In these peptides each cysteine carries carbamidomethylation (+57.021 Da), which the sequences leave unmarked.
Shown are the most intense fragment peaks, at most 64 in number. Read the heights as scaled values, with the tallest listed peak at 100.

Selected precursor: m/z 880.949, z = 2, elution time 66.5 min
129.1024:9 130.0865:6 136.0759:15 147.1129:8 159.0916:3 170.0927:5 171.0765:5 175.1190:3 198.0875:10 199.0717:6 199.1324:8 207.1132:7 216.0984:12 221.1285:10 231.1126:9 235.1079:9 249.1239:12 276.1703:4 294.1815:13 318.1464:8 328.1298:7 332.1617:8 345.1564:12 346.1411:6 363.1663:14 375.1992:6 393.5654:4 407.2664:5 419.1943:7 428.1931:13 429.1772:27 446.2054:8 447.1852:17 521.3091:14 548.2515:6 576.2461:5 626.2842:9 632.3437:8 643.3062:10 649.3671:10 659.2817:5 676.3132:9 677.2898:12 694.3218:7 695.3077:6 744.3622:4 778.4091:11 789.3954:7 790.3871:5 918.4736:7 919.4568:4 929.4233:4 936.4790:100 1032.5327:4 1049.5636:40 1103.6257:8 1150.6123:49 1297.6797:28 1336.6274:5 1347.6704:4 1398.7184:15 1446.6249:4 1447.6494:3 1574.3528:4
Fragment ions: 129.1024 y1-H2O, 130.0865 y1-NH3, 147.1129 y1, 198.0875 b2-H2O, 199.0717 b2-NH3, 207.1132 internal-SF-CO, 216.0984 b2, 221.1285 internal-FT-CO, 231.1126 internal-FT-H2O, 235.1079 internal-SF, 249.1239 internal-FT, 276.1703 y2-H2O, 294.1815 y2, 345.1564 b3-H2O, 346.1411 b3-NH3, 363.1663 b3, 407.2664 y3, 446.2054 b4-H2O, 447.1852 b4-NH3, 521.3091 y4, 632.3437 y5-NH3, 649.3671 y5, 694.3218 b6-H2O, 695.3077 b6-NH3, 778.4091 y6, 918.4736 y8-H2O, 919.4568 y8-NH3, 936.4790 y8, 1032.5327 y9-NH3, 1049.5636 y9, 1150.6123 y10, 1297.6797 y11, 1336.6274 b12-H2O, 1398.7184 y12
Ranking:
1. QSFTFTIGTEQNLFK: 99%
Modified residues: none; Chemical formula: C81H121N19O25; Share of listed intensity explained: 69%; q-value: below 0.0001; Source protein: Trigger factor (tig, A0AAE6M8H5); Position in protein: 199-213; Order not fixed by the main ion series: Q1-S2, G8-T9

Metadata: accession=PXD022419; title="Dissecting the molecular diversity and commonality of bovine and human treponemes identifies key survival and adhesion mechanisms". The sample: organism: Treponema phagedenis; material: cell pellet. Enzyme: trypsin. For these measurements the instrument was Q Exactive.